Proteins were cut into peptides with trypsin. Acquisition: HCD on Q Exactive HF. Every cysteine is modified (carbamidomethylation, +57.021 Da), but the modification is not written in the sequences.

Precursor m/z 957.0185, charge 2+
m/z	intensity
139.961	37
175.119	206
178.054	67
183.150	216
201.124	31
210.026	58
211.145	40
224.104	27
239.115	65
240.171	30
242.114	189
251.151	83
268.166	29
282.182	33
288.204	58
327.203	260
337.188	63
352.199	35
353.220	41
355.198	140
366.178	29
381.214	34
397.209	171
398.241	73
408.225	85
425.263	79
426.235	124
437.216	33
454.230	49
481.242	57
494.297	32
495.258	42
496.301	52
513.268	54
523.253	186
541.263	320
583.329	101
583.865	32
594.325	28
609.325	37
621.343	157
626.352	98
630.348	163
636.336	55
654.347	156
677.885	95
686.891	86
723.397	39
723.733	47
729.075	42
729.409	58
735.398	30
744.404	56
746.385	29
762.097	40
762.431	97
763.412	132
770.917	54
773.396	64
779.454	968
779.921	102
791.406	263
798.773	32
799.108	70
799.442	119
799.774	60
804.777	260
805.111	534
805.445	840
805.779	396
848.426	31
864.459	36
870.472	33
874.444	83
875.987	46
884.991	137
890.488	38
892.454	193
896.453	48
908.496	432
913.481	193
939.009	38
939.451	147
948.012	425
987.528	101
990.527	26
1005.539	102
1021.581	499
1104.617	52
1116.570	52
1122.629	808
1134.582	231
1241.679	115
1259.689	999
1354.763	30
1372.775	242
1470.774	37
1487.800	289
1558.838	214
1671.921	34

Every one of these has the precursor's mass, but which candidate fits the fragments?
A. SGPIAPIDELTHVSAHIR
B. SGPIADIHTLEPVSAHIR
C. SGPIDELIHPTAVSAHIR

The answer is B, SGPIADIHTLEPVSAHIR. Matched b and y ions: 14 for A, 28 for B and 11 for C.

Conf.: 99%
Explained peaks: 175.119 y(1); 288.204 y(2); 425.263 y(3); 496.301 y(4); 583.329 y(5); 779.454 y(7); 908.496 y(8); 1021.581 y(9); 1122.629 y(10); 1259.689 y(11); 630.348 y(11)^2+; 1372.775 y(12); 686.891 y(12)^2+; 1487.800 y(13); 744.404 y(13)^2+; 1558.838 y(14); 779.921 y(14)^2+; 1671.921 y(15); 884.991 y(16)^2+; 242.114 b(3); 355.198 b(4); 426.235 b(5); 541.263 b(6); 654.347 b(7); 791.406 b(8); 892.454 b(9); 1005.539 b(10); 1134.582 b(11); 762.431 y(7)-NH3; 890.488 y(8)-H2O; 1104.617 y(10)-H2O; 1241.679 y(11)-H2O; 621.343 y(11)-H2O^2+; 1354.763 y(12)-H2O; 677.885 y(12)-H2O^2+; 735.398 y(13)-H2O^2+; 770.917 y(14)-H2O^2+; 875.987 y(16)-H2O^2+; 224.104 b(3)-H2O; 337.188 b(4)-H2O; 408.225 b(5)-H2O; 523.253 b(6)-H2O; 636.336 b(7)-H2O; 773.396 b(8)-H2O; 874.444 b(9)-H2O; 987.528 b(10)-H2O; 1116.570 b(11)-H2O; 1470.774 b(15)-H2O; 327.203 a(4); 398.241 a(5); 513.268 a(6); 626.352 a(7); 763.412 a(8); 864.459 a(9); 948.012 p-H2O^2+; 183.150 internal-PI-CO; 211.145 internal-PI; 239.115 internal-HT; 251.151 internal-IH; 268.166 internal-GPI; 282.182 internal-PIA; 352.199 internal-IHT; 366.178 internal-DIH; 397.209 internal-PIAD; 437.216 internal-ADIH; 481.242 internal-HTLE